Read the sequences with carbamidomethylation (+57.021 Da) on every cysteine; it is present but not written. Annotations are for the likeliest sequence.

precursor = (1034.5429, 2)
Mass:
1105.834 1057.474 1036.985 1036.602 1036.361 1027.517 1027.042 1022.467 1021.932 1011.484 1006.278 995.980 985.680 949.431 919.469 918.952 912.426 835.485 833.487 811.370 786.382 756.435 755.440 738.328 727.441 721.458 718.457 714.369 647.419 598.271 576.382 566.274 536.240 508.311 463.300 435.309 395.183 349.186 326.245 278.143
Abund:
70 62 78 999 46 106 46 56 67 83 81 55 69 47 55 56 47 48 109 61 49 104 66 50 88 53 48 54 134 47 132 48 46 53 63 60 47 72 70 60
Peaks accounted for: 349.186 = y3 +AMK, 326.245 = b3 +VLL, 463.300 = b4 +H, 576.382 = b5 +L, 647.419 = b6 +A, 718.457 = b7 +A, 833.487 = b8 +D, 738.328 = y14-17^2, 919.469 = y17-18^2, 435.309 = a4
Top hit: VLLHLAADPYPEVSDVAMK 0.90
Molecular formula: C94H150N22O28S; Backbone bonds with an ion: 7 of 18; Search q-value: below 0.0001; From protein: Regulatory-associated protein of mTOR (RPTOR, Q8N122); Species: Homo sapiens

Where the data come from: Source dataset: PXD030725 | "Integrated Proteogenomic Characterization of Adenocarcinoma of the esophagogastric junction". Sampled organism(s): Homo sapiens. Proteomic and phosphoproteomic profiling of esophagogastric junction adenocarcinoma tumors and paired normal adjacent tissues from patients. The design supports tumor versus normal adjacent tissue comparisons and comparison of proteomic subtypes among tumors. Sample details: material: esophagogastric junction tissue. Enzyme used for proteolysis: trypsin. The peptides were measured on autoflex.